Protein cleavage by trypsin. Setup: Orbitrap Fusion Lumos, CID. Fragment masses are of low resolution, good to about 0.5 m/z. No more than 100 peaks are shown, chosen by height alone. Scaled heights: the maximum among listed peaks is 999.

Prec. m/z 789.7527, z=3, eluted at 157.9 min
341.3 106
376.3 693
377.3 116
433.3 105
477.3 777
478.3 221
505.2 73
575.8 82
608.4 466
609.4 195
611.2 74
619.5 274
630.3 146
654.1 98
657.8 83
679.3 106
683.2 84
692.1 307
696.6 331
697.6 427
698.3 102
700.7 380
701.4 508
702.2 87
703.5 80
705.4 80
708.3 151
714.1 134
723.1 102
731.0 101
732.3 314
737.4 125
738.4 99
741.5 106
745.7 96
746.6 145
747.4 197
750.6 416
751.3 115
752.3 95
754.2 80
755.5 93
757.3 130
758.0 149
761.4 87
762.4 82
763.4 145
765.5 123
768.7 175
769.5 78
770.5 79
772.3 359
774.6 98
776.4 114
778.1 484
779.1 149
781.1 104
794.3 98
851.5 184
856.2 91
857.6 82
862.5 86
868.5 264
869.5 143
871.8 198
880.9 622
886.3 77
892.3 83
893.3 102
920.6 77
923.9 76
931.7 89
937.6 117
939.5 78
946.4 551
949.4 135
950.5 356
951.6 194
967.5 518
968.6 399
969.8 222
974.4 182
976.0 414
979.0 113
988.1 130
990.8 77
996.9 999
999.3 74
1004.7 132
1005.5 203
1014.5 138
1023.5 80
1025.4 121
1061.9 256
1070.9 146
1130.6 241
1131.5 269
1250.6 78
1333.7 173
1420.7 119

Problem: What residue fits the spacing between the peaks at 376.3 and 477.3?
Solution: The gap is 101.0, which matches threonine (T), residue mass 101.0.

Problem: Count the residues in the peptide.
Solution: 19 residues in total.

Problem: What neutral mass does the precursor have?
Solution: First m/z − 1.00728, then × 3: 2366.236 Da.

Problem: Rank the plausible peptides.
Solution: NLLANQTLVYSQDLGEMTK[TMT6plex] 0.99

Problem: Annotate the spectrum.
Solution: y1 376.3, y2 477.3, y3 608.4, y4 737.4, y5 794.3, y8^2 575.8, y9^2 619.5, y10^2 700.7, y11^2 750.6, y13^2 857.6, y16^2 1014.5, b3 341.3, b7 755.5, b8 868.5, b9 967.5, b10 1130.6, b13^2 731.0, b16^2 880.9, b17^2 946.4, b18^2 996.9, y5-H2O 776.4, b8-NH3 851.5, a9 939.5, y1+i 377.3, y2+i 478.3, b8+i 869.5, b9+i 968.6

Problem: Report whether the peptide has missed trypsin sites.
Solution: It has none.